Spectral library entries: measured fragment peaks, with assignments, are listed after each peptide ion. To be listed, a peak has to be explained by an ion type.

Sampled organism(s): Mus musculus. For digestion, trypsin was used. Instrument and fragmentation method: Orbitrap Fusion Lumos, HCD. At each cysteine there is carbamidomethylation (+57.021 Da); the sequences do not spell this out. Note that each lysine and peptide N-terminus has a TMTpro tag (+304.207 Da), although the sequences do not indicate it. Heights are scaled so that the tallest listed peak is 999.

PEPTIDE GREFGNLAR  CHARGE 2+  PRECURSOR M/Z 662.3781
112.087 15 immonium R-NH3
157.109 15 y1-H2O
158.092 12 y1-NH3
175.119 277 y1
229.130 15 y2-NH3
246.157 18 y2
305.215 20 tag ion
483.261 24 b6 2+
518.337 20 b2
530.302 11 y5
539.803 31 b7 2+
575.321 48 b8 2+
619.384 18 a3
630.363 88 b3-NH3
647.378 11 b3
653.370 97 precursor-H2O 2+
653.864 999 precursor-NH3 2+
677.377 56 y6
788.409 23 y7-H2O
789.399 12 y7-NH3
806.416 61 y7
851.471 14 b5
948.488 37 b6-NH3
965.513 30 b6
1050.599 42 a7
1061.573 13 b7-NH3
1078.600 37 b7
1121.643 129 a8
1132.595 24 b8-NH3
1149.632 132 b8
ID confidence: near certain, 99%

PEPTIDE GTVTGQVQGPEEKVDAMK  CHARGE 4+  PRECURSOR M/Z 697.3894
101.071 89 immonium Q
102.055 116 immonium E
159.076 90 int(TG)
186.087 207 int(GQ)
227.102 90 int(PE)
228.134 85 int(QV)
241.082 238 int(EE-H2O)
259.093 215 int(EE)
287.135 175 int(TGQ)
305.215 244 tag ion
451.321 715 y1
463.284 259 b2
534.357 84 a3
562.353 870 b3
582.361 306 y2
650.401 156 y6 2+
653.399 365 y3
663.400 455 b4
691.395 54 int(EEK)
714.921 112 y7 2+
720.422 266 b5
768.426 394 y4
820.486 150 a6
827.972 462 y9 2+
847.478 160 y10-H2O 2+
848.481 999 b6
856.482 842 y10 2+
867.493 127 y5
911.501 125 y11-H2O 2+
911.999 264 y11-NH3 2+
920.510 214 y11 2+
947.549 294 b7
970.042 66 y12 2+
1002.542 59 int(PEEKVD)
1075.612 148 b8
1132.626 68 b9
ID confidence: very likely, 90%

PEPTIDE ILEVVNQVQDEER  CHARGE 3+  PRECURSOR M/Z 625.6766
101.071 44 immonium Q
102.055 67 immonium E
175.119 157 y1
214.119 43 int(VN)
229.118 24 int(EV)
243.109 113 int(NQ)
244.092 24 int(QD)
245.077 40 int(DE)
287.135 33 y2-NH3
304.162 118 y2
305.214 71 tag ion
342.177 64 int(VNQ)
390.304 53 a1
418.299 285 b1
433.205 123 y3
531.384 200 b2
548.232 132 y4
632.432 53 a3
658.280 64 y5-H2O
659.266 81 y5-NH3
660.426 999 b3
676.290 320 y5
731.497 37 a4
741.483 27 b4-H2O
759.494 668 b4
775.359 321 y6
858.562 170 b5
885.403 40 y7-H2O
886.393 77 y7-NH3
903.414 81 y7
972.603 36 b6
1000.432 90 y8-NH3
1017.459 265 y8
1099.505 25 y9-NH3
1100.507 33 y9-NH3 M+1
1116.531 39 y9
ID confidence: near certain, 99%

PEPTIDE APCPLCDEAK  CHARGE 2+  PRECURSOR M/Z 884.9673
258.091 172 int(PC)
305.214 377 tag ion
348.256 416 a1
376.251 999 b1
451.321 377 y1
486.202 270 int(PLCD)
522.357 282 y2
568.800 192 y7 2+
633.337 313 b3
651.401 201 y3
743.289 197 int(PCPLCD)
766.421 159 y4
1136.598 570 y7
1247.566 137 b8
1393.672 590 y9
ID confidence: near certain, 99%